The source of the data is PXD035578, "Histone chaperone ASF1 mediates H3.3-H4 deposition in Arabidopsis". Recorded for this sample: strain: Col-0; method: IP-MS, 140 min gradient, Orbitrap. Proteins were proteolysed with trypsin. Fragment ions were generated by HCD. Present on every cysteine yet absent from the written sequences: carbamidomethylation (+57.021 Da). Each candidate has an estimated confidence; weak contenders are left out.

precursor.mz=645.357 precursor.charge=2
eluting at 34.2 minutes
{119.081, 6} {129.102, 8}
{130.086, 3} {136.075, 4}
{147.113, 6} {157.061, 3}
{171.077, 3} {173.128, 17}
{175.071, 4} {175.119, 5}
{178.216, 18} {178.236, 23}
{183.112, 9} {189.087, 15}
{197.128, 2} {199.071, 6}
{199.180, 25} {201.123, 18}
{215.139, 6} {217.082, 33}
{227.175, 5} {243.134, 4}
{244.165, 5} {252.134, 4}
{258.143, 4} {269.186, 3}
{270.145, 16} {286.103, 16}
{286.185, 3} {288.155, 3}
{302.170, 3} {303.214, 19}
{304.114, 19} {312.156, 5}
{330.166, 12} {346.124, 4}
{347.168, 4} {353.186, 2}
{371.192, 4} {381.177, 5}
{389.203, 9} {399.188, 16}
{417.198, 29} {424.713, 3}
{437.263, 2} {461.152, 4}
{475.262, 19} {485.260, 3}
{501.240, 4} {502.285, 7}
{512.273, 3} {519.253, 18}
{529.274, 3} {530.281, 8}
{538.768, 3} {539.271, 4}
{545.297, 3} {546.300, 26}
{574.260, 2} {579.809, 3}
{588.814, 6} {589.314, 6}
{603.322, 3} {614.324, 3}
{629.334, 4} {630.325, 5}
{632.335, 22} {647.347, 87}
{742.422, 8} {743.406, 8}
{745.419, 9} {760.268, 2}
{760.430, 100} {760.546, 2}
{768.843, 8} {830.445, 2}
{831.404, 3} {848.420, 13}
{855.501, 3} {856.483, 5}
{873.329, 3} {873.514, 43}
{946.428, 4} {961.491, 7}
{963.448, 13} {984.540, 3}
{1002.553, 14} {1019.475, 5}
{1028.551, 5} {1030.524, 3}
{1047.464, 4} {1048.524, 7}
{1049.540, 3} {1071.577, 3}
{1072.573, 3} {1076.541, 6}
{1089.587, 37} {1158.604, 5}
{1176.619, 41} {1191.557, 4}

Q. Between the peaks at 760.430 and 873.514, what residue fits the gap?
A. A difference of 113.084 is observed; it matches leucine or isoleucine (L/I), residue mass 113.084.

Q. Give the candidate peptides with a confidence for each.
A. {"ISSEILTAGDRK": "confident, 99%"}

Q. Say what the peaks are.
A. 129.102 (y1-H2O+) | 130.086 (y1-NH3+) | 147.113 (y1+) | 157.061 (int. SS-H2O) | 173.128 (a2+) | 175.071 (int. SS) | 183.112 (b2-H2O+) | 189.087 (int. SE-CO) | 197.128 (int. LT-H2O) | 199.071 (int. SE-H2O) | 199.180 (int. IL-CO) | 201.123 (b2+) | 215.139 (int. LT) | 217.082 (int. SE) | 227.175 (int. IL) | 243.134 (int. EI) | 270.145 (b3-H2O+) | 286.103 (int. SSE-H2O) | 286.185 (y2-NH3+) | 288.155 (b3+) | 303.214 (y2+) | 304.114 (int. SSE) | 312.156 (int. SEI-H2O) | 330.166 (int. SEI) | 389.203 (a4+) | 399.188 (b4-H2O+) | 417.198 (b4+) | 437.263 (y8++) | 475.262 (y4+) | 502.285 (a5+) | 512.273 (b5-H2O+) | 529.274 (y5-NH3+) | 530.281 (b5+) | 545.297 (y10++) | 546.300 (y5+) | 579.809 (y11-H2O++) | 588.814 (y11++) | 589.314 (y11++ 13C) | 629.334 (y6-H2O+) | 630.325 (y6-NH3+) | 647.347 (y6+) | 742.422 (y7-H2O+) | 743.406 (y7-NH3+) | 760.430 (y7+) | 855.501 (y8-H2O+) | 856.483 (y8-NH3+) | 873.514 (y8+) | 984.540 (y9-H2O+) | 1002.553 (y9+) | 1071.577 (y10-H2O+) | 1072.573 (y10-H2O+ 13C) | 1089.587 (y10+) | 1158.604 (y11-H2O+) | 1176.619 (y11+)

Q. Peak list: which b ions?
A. b2, b3, b4 and b5.